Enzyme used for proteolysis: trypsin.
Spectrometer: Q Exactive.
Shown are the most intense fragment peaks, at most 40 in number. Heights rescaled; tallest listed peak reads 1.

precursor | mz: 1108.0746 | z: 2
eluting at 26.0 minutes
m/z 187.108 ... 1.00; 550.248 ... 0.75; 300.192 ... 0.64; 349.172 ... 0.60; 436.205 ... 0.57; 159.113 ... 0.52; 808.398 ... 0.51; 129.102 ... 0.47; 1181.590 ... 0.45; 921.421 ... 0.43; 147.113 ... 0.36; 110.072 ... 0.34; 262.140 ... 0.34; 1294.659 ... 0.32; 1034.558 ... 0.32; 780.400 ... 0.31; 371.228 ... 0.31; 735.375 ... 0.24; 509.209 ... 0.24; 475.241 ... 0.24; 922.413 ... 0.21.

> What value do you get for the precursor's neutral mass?
It comes to 2214.135 Da, via (m/z − 1.00728) × 2.

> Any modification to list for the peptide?
No, nothing to report.

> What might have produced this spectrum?
SVLAADNHLIFIGSNINSSDK, confident

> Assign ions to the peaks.
Imm-H = 110.07; y(1)-18 = 129.10; y(1) = 147.11; a(2) = 159.11; b(2) = 187.11; y(2) = 262.14; b(3) = 300.19; y(3) = 349.17; b(4) = 371.23; y(4) = 436.21; y(5) = 550.25; a(8) = 780.40; b(8) = 808.40; y(9) = 921.42; b(10) = 1034.56; y(11) = 1181.59; y(12) = 1294.66

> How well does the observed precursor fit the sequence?
Error in ppm: +3.0 (calculated m/z 1108.0713).

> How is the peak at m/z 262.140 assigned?
m/z: 262.140 | Ion: y(2) | Description: the last 2 residues (DK), charge 1+

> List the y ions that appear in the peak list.
y1, y2, y3, y4, y5, y9, y11 and y12.

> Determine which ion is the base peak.
m/z 187.108 is assigned as b(2), that is, the first 2 residues (SV), charge 1+.